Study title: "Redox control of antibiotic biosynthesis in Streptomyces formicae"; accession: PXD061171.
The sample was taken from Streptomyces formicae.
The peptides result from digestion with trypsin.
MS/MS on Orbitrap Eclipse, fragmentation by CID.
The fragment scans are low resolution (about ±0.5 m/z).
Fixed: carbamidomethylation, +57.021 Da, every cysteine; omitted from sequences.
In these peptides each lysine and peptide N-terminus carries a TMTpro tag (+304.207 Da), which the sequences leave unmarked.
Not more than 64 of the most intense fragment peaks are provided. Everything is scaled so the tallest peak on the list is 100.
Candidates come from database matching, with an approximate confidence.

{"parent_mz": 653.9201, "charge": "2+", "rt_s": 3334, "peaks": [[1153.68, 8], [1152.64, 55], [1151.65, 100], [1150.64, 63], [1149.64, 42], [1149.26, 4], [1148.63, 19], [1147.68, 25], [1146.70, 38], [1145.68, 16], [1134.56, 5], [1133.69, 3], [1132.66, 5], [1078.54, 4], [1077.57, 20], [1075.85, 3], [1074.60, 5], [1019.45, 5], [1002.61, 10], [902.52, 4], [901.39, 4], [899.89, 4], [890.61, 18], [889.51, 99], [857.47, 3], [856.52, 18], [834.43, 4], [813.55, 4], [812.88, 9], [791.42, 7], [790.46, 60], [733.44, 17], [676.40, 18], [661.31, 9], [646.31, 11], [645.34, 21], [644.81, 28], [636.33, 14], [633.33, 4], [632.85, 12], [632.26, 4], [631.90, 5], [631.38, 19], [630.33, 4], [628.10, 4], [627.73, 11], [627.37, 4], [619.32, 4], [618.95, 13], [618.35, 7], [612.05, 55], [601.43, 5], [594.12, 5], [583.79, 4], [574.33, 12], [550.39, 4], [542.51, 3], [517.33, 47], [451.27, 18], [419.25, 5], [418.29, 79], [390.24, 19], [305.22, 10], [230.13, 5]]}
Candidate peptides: {"IVNGPAK": "strong"}
Monoisotopic mass: 1305.8266 Da
Cleavages seen: 4 of 6
Species: Streptomyces formicae
Precursor neutral mass: 1305.826 Da
Order not fixed by the main ion series: G4-A6
Matched peaks: a1+ at 390.24, b1+ at 418.29, b1+ iso1 at 419.25, y1+ at 451.27, b2+ at 517.33, y3-H2O+ at 601.43, b3+ at 631.38, parent-H2O++ at 644.81, y4+ at 676.40, y5+ at 790.46, y5+ iso1 at 791.42, b6+ at 856.52, b6+ iso1 at 857.47, y6+ at 889.51, y6+ iso1 at 890.61